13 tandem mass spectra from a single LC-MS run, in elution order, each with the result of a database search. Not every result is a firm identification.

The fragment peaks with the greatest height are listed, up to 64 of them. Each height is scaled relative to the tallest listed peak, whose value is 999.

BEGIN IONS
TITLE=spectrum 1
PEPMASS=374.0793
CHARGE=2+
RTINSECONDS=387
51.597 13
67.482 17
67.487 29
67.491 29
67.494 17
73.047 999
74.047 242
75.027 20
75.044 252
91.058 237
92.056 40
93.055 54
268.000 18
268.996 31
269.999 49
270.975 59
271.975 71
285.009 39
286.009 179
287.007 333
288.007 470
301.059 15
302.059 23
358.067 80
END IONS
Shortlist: no confident match

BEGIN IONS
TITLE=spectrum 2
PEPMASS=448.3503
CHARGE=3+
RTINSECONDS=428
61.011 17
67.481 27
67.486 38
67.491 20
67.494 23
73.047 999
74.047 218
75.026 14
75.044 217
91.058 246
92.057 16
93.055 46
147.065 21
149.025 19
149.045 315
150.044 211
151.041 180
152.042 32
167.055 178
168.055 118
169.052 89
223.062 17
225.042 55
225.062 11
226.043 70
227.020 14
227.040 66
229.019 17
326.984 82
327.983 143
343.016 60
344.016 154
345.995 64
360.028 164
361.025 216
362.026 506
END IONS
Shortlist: no confident match

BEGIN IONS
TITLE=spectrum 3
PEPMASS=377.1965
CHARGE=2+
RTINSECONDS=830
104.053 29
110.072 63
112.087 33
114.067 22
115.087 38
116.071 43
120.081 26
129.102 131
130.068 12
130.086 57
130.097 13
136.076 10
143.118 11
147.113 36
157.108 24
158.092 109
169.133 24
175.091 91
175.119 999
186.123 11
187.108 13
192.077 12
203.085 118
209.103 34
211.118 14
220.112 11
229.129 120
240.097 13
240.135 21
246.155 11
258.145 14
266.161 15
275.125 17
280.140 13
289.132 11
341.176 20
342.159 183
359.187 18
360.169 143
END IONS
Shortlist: unidentified

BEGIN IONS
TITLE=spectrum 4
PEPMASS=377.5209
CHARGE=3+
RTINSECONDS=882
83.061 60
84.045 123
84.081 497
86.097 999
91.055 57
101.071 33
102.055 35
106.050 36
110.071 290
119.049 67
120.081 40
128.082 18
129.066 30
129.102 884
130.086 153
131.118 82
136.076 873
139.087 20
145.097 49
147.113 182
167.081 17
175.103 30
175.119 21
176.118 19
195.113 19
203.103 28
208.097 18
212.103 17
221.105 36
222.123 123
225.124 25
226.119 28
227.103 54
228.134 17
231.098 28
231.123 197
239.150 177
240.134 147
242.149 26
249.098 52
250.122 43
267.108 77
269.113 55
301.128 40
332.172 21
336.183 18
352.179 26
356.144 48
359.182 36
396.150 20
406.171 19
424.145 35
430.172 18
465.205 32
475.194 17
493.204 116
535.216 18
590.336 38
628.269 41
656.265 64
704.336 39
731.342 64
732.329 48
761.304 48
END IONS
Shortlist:
1. LQKPEEHYS, probability 80%
2. none of these, probability 20%
Peak annotations: imm. E-H2O 84.045, imm. K-NH3 84.081, imm. L/I 86.097, imm. Q 101.071, imm. E 102.055, y1 106.050, imm. H 110.071, imm. Y 136.076, b2-NH3 225.124, b2 242.149, y2 269.113, PEE internal 356.144, EEH internal 396.150, y3 406.171, EHY internal 430.172, PEEH internal 493.204, y4 535.216, PEEHY internal 656.265, y6 761.304

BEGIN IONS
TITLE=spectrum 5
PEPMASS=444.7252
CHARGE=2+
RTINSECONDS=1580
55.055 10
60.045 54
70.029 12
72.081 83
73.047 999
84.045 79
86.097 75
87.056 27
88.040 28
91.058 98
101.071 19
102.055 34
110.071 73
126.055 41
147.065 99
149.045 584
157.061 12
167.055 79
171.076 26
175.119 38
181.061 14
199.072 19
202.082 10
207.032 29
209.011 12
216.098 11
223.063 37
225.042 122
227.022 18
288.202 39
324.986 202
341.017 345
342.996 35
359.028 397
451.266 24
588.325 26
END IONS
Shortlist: no reliable match

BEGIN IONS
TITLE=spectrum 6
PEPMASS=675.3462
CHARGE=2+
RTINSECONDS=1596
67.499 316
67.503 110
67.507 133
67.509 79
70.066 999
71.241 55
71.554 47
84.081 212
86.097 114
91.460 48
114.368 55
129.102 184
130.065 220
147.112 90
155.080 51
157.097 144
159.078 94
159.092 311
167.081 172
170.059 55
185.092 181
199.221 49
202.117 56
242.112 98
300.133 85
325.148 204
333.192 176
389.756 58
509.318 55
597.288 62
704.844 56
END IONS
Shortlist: unidentified

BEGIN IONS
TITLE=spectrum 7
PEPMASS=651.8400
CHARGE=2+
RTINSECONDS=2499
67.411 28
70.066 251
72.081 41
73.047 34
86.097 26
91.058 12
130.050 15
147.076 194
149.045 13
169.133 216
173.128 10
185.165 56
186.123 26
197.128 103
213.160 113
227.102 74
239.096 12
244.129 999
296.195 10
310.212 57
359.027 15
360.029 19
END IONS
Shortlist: unassigned

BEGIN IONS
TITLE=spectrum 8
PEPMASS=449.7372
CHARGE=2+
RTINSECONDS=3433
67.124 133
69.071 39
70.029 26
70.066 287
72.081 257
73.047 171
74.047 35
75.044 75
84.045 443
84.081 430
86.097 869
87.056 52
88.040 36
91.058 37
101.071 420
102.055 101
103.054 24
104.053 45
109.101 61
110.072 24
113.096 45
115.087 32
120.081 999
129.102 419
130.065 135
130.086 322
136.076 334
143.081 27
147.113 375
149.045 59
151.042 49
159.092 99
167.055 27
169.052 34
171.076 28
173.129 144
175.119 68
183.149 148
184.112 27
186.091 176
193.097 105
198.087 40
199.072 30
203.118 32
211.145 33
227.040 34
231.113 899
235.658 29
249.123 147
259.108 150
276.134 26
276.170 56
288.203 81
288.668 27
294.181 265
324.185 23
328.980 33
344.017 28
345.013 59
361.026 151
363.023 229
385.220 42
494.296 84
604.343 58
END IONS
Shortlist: no confident match

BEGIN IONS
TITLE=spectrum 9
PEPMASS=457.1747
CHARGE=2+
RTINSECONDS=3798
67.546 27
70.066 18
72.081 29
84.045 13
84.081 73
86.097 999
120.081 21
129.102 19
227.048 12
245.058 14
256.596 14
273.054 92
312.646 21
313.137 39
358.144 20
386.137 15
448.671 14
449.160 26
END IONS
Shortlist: unidentified

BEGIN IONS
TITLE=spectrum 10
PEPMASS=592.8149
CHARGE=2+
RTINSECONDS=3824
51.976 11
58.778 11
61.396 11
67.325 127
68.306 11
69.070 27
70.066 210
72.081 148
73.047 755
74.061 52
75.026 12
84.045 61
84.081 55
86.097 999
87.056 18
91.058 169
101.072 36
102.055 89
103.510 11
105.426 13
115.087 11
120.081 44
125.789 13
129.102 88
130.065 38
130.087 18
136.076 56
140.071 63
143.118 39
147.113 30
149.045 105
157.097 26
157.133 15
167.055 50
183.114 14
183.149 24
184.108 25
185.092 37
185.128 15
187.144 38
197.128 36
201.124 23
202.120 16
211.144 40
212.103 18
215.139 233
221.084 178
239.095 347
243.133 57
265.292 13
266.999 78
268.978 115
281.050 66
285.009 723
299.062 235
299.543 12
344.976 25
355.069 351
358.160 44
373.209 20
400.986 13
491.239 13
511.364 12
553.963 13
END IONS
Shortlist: not identified

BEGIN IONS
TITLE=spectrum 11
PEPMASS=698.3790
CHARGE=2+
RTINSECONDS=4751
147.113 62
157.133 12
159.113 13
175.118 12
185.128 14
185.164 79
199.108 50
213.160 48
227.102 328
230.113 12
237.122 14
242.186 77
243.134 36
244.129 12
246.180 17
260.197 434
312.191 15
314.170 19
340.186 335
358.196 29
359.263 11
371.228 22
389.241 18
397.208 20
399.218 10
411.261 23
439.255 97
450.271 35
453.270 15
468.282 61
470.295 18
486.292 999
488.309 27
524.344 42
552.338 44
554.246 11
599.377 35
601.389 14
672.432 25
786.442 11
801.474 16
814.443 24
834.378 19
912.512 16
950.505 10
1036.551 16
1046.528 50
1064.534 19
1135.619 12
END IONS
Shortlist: no reliable match

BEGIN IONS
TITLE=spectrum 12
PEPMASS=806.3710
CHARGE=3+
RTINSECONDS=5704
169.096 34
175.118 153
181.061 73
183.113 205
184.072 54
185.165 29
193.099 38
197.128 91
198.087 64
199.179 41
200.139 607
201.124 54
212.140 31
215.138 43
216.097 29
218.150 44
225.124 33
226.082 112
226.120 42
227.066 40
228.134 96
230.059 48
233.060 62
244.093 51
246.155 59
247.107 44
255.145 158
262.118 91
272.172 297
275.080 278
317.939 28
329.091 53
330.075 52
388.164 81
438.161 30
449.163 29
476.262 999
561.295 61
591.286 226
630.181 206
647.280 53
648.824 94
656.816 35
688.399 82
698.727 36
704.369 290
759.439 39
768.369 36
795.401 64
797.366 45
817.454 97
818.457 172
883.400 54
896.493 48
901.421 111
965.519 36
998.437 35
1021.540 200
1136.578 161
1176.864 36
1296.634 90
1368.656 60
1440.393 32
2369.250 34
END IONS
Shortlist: unknown

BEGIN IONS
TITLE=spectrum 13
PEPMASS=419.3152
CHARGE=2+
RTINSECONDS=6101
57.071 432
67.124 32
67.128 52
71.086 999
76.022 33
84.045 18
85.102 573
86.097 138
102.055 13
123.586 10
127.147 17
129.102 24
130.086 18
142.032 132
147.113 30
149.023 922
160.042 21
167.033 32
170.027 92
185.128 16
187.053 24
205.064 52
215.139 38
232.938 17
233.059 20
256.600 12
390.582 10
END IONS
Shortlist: not identified

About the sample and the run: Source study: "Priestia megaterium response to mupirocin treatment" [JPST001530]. This sample is of Priestia megaterium NBRC 15308 = ATCC 14581 origin. Proteomic analysis of Priestia megaterium cells on a Q Exactive mass spectrometer. Sample conditions: strain: NBRC 15308 (ATCC 14581). Proteins were cut into peptides with trypsin. Recorded on Q Exactive.